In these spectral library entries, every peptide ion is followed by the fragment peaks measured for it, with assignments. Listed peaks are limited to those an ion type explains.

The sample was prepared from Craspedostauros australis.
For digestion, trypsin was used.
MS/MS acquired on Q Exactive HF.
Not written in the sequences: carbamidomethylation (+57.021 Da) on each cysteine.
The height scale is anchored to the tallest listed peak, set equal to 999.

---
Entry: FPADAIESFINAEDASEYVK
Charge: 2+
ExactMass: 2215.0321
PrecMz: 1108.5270
peak_mz: [217.133, 245.129, 246.182, 284.124, 316.165, 355.161, 409.243, 431.192, 468.246, 474.237, 502.230, 538.286, 587.320, 597.291, 615.313, 625.317, 696.359, 744.357, 811.376, 813.369, 831.382, 940.423, 1011.461, 1091.544, 1125.508, 1238.589, 1385.651, 1387.645, 1472.691, 1584.695, 1601.731, 1714.810]
height: [235, 361, 133, 701, 210, 800, 262, 496, 469, 374, 561, 135, 492, 316, 431, 278, 445, 302, 277, 199, 211, 246, 306, 281, 808, 582, 384, 145, 699, 161, 999, 453]
annotation: ["a2", "b2", "y2", "internal PAD", "b3", "internal PADA", "y3", "b4", "internal PADAI", "a5", "b5", "y4", "a6", "internal PADAIE", "b6", "y5", "y6", "b7", "y7", "b8-18", "b8", "y8", "y9", "b10", "y10", "y11", "y12", "b13-18", "y13", "y14-17", "y14", "y15"]
Conf.: firm, 99%

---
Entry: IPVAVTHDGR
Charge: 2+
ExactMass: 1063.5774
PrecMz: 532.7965
peak_mz: [86.097, 169.133, 171.113, 175.119, 183.149, 197.128, 211.144, 232.140, 268.166, 367.234, 378.191, 381.248, 427.726, 476.254, 484.225, 585.272, 684.347, 755.379, 854.446, 951.492]
height: [561, 393, 69, 231, 248, 279, 343, 484, 270, 74, 189, 107, 117, 999, 111, 429, 313, 693, 378, 154]
annotation: ["imm. L/I", "internal PV-28", "internal VA", "y1", "a2", "internal PV", "b2", "y2", "internal PVA", "internal PVAV", "y7(2+)", "b4", "y8(2+)", "y9(2+)", "y4", "y5", "y6", "y7", "y8", "y9"]
Conf.: firm, 99%

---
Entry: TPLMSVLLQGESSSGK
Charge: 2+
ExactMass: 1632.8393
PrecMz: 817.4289
peak_mz: [129.102, 171.113, 199.107, 211.144, 312.191, 378.198, 443.234, 465.228, 651.288, 762.327, 779.351, 808.902, 892.436, 1005.514, 1104.590, 1191.637, 1322.651]
height: [400, 495, 449, 288, 917, 311, 333, 465, 683, 378, 355, 226, 783, 823, 298, 999, 499]
annotation: ["y1-18", "a2", "b2", "internal PL", "b3", "y4", "b4", "y5", "y7", "y8-17", "y8", "p-17(2+)", "y9", "y10", "y11", "y12", "y13"]
Conf.: firm, 99%

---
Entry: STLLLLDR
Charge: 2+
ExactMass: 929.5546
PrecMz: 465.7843
peak_mz: [86.097, 88.040, 161.092, 175.119, 189.087, 284.161, 302.172, 403.231, 516.315, 629.399, 742.488]
height: [999, 164, 160, 450, 176, 308, 105, 187, 559, 422, 244]
annotation: ["imm. L/I", "imm. D", "a2", "y1", "b2", "b3-18", "b3", "y3", "y4", "y5", "y6"]
Conf.: firm, 99%

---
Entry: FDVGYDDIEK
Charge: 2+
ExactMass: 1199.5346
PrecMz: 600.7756
peak_mz: [84.081, 86.097, 120.081, 129.102, 136.075, 147.113, 157.097, 235.107, 258.144, 263.102, 276.155, 389.236, 451.144, 504.266, 619.292, 782.353, 839.375, 938.443, 1053.472]
height: [67, 485, 999, 136, 116, 116, 82, 451, 81, 749, 112, 89, 92, 95, 127, 160, 686, 334, 155]
annotation: ["imm. K-17", "imm. L/I", "imm. F", "y1-18", "imm. Y", "y1", "internal VG", "a2", "y2-18", "b2", "y2", "y3", "internal GYDD", "y4", "y5", "y6", "y7", "y8", "y9"]
Conf.: firm, 99%